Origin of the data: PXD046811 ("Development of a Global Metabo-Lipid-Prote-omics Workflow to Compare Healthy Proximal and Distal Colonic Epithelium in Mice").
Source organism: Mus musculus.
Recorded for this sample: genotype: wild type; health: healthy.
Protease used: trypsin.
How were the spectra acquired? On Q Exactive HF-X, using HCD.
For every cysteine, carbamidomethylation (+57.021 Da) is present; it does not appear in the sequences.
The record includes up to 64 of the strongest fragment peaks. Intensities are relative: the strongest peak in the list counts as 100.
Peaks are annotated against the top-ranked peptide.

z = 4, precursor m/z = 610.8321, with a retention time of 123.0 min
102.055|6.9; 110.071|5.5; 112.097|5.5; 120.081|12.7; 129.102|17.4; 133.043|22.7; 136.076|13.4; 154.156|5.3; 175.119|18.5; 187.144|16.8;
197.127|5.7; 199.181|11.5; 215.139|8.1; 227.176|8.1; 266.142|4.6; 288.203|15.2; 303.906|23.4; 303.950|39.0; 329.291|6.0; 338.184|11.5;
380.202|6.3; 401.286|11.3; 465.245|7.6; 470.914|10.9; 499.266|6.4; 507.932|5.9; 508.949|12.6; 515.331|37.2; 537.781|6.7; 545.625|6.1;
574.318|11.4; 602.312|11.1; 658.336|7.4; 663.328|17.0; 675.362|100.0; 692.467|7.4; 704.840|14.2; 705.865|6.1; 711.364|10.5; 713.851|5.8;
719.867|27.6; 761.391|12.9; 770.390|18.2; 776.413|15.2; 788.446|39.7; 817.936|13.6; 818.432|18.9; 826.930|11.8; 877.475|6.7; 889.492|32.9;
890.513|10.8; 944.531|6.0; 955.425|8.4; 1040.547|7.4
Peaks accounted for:
* 175.119 = y1
* 288.203 = y2
* 401.286 = y3
* 515.331 = y4
* 675.362 = y5
* 338.184 = y5^2
* 788.446 = y6
* 889.492 = y7
* 380.202 = b3
* 955.425 = b8
* 663.328 = b11^2
* 719.867 = b12^2
* 776.413 = b13^2
* 826.930 = b14^2
* 658.336 = y5-NH3
* 711.364 = b12-NH3^2
* 817.936 = b14-H2O^2
* 187.144 = internal-LT-CO
* 197.127 = internal-LT-H2O
* 199.181 = internal-LI-CO
* 215.139 = internal-LT
* 227.176 = internal-LI
* 102.055 = immonium E
* 110.071 = immonium H
* 120.081 = immonium F
* 133.043 = immonium C(cam)
* 818.432 = b14-H2O^2 isotope
Possible peptides:
1. KNHSPDEFKELILTLCNLIR (secure, 99%)
Formula: C108H178N30O32S
Mass error: +2.0 ppm
Cleavages seen: 11 of 19
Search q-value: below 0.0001
Protein: Enoyl-[acyl-carrier-protein] reductase, mitochondrial (Mecr, Q9DCS3)
Protein's organism: Mus musculus
Residues the ladder does not order: K1-H3, S4-F8, K9-L11